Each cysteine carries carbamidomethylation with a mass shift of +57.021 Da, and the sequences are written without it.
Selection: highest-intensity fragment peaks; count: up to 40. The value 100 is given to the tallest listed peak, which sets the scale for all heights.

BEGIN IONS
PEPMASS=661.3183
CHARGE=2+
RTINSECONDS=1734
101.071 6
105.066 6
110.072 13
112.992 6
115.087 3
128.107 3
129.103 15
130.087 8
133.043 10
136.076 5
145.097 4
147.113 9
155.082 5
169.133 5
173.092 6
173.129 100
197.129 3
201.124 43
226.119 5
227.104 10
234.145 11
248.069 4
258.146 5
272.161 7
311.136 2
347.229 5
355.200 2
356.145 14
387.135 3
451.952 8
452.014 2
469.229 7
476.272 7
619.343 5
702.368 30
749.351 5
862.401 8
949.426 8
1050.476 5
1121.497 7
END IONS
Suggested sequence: SLATSCPEELSK, secure
Molecular formula: C54H92N14O22S
Monoisotopic mass: 1320.6231 Da
Precursor mass error: -0.8 ppm
Intensity explained: 78%
Bond coverage: 9 of 11
Source protein: Sushi, von Willebrand factor type A, EGF and pentraxin domain-containing protein 1 (SVEP1, Q4LDE5)
Measured neutral mass: 1320.622 Da
Matched peaks: a2 at 173.129, b2 at 201.124, y6 at 702.368, y1-H2O at 129.103, PEE internal at 356.145, y2 at 234.145, imm. C(cam) at 133.043, PE internal at 227.104, y1 at 147.113, y7 at 862.401, y1-NH3 at 130.087, y8 at 949.426, b3 at 272.161, y4 at 476.272, PEEL internal at 469.229, AT internal at 173.092, AT-H2O internal at 155.082, y9 at 1050.476, y3 at 347.229, AT-CO internal at 145.097, SC internal at 248.069, CPE internal at 387.135, b4-H2O at 355.200

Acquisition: Origin (species): Homo sapiens. Enzymatic digestion was performed using trypsin. Method used for fragmentation: HCD.